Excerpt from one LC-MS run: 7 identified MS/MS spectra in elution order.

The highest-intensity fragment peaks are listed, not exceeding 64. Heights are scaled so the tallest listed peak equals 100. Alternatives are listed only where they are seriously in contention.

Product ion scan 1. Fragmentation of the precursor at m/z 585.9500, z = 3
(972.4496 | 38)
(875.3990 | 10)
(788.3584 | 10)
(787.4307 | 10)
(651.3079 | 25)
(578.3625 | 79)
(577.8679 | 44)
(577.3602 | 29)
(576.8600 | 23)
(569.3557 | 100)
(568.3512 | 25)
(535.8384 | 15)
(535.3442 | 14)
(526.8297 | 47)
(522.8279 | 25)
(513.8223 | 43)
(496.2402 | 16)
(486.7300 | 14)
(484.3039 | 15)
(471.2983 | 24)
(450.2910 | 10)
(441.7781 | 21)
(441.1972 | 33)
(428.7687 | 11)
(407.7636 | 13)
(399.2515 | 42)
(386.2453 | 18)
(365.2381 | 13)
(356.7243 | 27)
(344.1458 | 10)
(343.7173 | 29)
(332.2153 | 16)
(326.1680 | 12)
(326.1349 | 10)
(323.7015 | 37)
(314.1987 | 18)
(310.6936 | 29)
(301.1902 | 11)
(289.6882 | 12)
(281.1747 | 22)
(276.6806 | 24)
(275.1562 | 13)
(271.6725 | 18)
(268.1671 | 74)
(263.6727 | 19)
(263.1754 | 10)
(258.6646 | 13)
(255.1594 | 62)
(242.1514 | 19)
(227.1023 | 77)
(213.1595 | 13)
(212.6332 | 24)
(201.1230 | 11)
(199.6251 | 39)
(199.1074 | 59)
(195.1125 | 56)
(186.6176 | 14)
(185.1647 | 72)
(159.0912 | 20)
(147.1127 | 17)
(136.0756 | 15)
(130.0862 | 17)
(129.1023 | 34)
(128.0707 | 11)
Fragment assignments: 147.11 [y1], 651.31 [y6], 875.40 [y8], 972.45 [y9], 486.73 [y9²⁺], 213.16 [b2], 129.10 [y1-H2O], 130.09 [y1-NH3], 185.16 [a2], 159.09 [W immonium]
Candidates, best first:
1. VIPEVDMPSHSSSGWK	probable

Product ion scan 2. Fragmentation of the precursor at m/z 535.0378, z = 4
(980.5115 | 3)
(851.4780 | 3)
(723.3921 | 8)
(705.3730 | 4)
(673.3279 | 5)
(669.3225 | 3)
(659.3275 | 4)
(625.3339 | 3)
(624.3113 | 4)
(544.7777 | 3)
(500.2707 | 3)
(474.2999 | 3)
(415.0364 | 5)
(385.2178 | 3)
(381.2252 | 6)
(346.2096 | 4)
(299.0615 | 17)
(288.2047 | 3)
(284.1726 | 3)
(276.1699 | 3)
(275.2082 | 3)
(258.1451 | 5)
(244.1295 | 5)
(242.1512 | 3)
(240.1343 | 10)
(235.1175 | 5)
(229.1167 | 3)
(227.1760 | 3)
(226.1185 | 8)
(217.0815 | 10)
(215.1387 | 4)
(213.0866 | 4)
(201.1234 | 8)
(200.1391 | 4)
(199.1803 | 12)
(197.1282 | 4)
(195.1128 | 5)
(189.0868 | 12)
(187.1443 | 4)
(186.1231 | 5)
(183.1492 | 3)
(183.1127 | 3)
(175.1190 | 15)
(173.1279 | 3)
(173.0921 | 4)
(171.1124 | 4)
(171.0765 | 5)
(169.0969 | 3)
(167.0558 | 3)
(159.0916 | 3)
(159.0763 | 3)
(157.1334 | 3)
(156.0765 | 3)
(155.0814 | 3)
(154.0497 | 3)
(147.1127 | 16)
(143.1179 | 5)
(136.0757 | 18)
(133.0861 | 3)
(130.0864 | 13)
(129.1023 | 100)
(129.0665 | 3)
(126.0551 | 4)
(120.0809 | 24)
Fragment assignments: 147.11 [y1], 284.17 [y2], 381.23 [y3], 624.31 [y5], 851.48 [y7], 980.51 [y8], 227.18 [b2], 129.10 [y1-H2O], 130.09 [y1-NH3], 705.37 [y6-H2O], 199.18 [a2]
Candidates, best first:
1. IIDKM(ox)EAAGLVEKVENPHK	probable

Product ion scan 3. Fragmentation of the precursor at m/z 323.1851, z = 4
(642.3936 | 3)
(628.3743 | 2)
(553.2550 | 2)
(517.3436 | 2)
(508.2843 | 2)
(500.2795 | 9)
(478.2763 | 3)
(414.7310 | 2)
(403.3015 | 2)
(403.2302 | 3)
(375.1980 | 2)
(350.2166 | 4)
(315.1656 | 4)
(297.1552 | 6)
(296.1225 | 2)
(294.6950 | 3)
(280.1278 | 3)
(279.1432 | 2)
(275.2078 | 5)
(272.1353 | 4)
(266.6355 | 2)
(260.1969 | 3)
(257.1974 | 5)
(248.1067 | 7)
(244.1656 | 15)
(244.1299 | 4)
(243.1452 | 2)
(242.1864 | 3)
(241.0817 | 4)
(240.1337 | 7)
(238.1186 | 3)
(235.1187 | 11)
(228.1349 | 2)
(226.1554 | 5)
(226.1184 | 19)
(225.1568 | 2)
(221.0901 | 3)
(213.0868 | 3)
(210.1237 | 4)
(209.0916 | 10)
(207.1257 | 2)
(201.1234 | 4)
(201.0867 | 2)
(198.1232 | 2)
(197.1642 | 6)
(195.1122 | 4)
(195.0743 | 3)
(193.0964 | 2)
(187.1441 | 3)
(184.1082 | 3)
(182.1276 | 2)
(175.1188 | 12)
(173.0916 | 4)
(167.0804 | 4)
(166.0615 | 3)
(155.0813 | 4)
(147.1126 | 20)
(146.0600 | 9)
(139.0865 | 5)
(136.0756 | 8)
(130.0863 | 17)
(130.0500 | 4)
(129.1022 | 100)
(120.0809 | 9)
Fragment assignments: 147.11 [y1], 244.17 [y2], 478.28 [y4], 242.19 [b2], 129.10 [y1-H2O], 130.09 [y1-NH3], 226.16 [y2-H2O], 225.16 [b2-NH3]
Candidates, best first:
1. KLPSEKEPHPK	probable

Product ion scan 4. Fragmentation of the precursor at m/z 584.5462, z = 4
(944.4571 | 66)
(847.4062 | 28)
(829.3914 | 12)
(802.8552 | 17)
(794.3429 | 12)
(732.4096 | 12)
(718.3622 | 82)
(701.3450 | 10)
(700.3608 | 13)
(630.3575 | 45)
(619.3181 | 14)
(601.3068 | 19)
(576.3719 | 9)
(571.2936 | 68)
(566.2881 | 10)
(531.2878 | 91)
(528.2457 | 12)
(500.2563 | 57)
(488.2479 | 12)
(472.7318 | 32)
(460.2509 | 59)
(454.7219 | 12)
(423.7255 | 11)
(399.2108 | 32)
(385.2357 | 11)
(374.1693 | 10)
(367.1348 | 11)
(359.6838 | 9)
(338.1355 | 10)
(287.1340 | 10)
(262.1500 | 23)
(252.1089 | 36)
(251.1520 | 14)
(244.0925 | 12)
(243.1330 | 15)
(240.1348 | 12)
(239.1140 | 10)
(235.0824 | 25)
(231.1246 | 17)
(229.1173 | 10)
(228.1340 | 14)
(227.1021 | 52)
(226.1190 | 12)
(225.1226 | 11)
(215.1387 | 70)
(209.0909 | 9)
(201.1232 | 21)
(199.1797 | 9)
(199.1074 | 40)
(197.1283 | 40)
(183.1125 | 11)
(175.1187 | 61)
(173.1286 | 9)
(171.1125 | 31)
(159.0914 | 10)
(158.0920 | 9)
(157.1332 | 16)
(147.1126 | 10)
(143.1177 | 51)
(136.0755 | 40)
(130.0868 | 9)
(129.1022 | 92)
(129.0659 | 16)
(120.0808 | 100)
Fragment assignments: 175.12 [y1], 262.15 [y2], 399.21 [y3], 500.26 [y4], 571.29 [y5], 718.36 [y6], 359.68 [y6²⁺], 847.41 [y7], 944.46 [y8], 472.73 [y8²⁺], 243.13 [b2], 158.09 [y1-NH3], 829.39 [y7-H2O], 528.25 [y9-H2O²⁺], 225.12 [b2-H2O], 619.32 [b5-H2O], 732.41 [b6-H2O], 423.73 [b7-H2O²⁺], 488.25 [b8-H2O²⁺], 566.29 [b10-H2O²⁺], 215.14 [a2], 143.12 [int. GL-CO], 171.11 [int. GL], 199.11 [int. EP-CO], 201.12 [int. EV-CO], 209.09 [int. EP-H2O], 227.10 [int. EP], 228.13 [int. LN], 229.12 [int. EV], 239.11 [int. TH], 244.09 [int. NE], 251.15 [int. HL], 374.17 [int. PEF], 120.08 [F immonium]
Candidates, best first:
1. EIEKHLNEVGLEPEFATHSR	probable

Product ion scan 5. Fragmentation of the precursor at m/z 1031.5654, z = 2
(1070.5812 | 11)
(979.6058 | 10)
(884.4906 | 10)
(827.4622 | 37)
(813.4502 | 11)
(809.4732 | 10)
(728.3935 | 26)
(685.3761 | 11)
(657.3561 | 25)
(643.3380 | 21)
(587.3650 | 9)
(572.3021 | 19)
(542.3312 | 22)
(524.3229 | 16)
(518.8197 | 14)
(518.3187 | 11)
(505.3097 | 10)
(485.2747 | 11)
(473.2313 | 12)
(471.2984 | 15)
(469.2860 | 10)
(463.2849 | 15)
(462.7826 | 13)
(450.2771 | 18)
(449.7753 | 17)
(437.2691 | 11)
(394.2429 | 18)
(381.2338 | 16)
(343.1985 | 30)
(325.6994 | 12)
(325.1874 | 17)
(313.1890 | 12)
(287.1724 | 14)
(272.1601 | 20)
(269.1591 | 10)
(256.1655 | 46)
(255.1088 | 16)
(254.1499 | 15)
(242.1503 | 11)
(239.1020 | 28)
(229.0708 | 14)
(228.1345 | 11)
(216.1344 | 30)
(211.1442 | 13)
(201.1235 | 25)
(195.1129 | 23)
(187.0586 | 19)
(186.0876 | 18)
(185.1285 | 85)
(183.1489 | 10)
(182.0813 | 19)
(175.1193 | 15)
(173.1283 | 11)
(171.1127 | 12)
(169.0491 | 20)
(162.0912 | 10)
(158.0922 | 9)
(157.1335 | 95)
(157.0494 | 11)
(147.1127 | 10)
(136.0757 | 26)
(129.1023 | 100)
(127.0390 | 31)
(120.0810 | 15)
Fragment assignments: 182.08 [y1], 239.10 [y2], 185.13 [b2], 256.17 [b3], 343.20 [b4], 542.33 [b6], 657.36 [b7], 728.39 [b8], 827.46 [b9], 1070.58 [b11], 325.19 [b4-H2O], 524.32 [b6-H2O], 157.13 [a2], 242.15 [int. ALG], 254.15 [int. IAS-H2O], 269.16 [int. ASK-H2O], 272.16 [int. IAS], 287.17 [int. ASK], 313.19 [int. AALG], 136.08 [Y immonium]
Candidates, best first:
1. AIASKADAVKDINASLAALGY	secure

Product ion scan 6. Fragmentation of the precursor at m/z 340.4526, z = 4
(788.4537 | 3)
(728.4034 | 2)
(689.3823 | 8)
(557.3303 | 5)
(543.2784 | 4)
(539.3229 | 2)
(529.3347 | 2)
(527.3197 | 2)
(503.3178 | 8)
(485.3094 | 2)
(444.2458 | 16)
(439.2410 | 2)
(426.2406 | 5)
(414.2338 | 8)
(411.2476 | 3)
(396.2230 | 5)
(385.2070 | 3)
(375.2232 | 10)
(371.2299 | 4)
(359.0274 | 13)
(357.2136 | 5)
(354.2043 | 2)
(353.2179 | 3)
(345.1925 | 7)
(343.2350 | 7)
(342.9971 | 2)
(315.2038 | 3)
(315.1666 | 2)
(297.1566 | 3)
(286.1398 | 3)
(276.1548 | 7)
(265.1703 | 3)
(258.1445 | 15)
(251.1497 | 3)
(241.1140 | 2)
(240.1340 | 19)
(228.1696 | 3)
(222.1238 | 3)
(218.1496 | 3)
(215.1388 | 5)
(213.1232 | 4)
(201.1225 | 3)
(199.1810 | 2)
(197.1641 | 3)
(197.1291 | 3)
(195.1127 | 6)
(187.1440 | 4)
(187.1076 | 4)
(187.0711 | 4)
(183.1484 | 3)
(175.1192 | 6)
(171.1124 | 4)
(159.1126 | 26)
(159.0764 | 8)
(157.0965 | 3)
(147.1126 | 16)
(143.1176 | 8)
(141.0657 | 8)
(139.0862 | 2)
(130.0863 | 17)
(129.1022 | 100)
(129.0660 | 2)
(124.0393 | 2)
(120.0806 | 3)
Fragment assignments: 147.11 [y1], 276.15 [y2], 375.22 [y3], 503.32 [y4], 689.38 [y6], 345.19 [y6²⁺], 187.11 [b2], 315.20 [b3], 444.25 [b4], 557.33 [b5], 129.10 [y1-H2O], 130.09 [y1-NH3], 258.14 [y2-H2O], 357.21 [y3-H2O], 485.31 [y4-H2O], 539.32 [b5-H2O], 159.11 [a2], 529.33 [a5], 297.16 [int. GEK-H2O], 315.17 [int. GEK], 353.22 [int. KEI-H2O], 371.23 [int. KEI], 414.23 [int. GEKV]
Candidates, best first:
1. SVKEILGEKVEK	probable

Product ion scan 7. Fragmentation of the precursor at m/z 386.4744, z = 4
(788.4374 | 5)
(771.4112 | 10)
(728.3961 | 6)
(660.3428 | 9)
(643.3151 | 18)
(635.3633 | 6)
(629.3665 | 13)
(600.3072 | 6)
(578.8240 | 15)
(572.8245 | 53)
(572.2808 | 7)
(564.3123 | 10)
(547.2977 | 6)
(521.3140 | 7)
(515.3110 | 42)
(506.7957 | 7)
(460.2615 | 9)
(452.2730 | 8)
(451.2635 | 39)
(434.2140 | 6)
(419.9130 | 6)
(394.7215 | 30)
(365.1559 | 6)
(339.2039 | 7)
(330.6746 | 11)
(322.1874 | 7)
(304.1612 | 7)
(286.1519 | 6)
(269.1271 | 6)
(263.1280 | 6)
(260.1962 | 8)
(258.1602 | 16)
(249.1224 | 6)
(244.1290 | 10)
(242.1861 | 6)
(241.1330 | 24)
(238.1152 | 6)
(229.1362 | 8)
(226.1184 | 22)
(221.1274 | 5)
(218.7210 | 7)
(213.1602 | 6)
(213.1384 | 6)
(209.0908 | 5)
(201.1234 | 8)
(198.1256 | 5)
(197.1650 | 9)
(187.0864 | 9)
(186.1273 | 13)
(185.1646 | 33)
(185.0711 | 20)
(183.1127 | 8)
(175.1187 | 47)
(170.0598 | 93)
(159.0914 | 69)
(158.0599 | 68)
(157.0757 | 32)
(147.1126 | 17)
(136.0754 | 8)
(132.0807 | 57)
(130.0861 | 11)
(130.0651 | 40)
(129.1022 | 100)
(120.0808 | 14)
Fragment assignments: 175.12 [y1], 258.16 [y6³⁺], 451.26 [y7²⁺], 771.41 [b7], 564.31 [b10²⁺], 286.15 [y2-NH3]
Candidates, best first:
1. LNAMVIELSRLQR	probable

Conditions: Digestion enzyme: trypsin. Note that the data were acquired on Q Exactive with HCD fragmentation.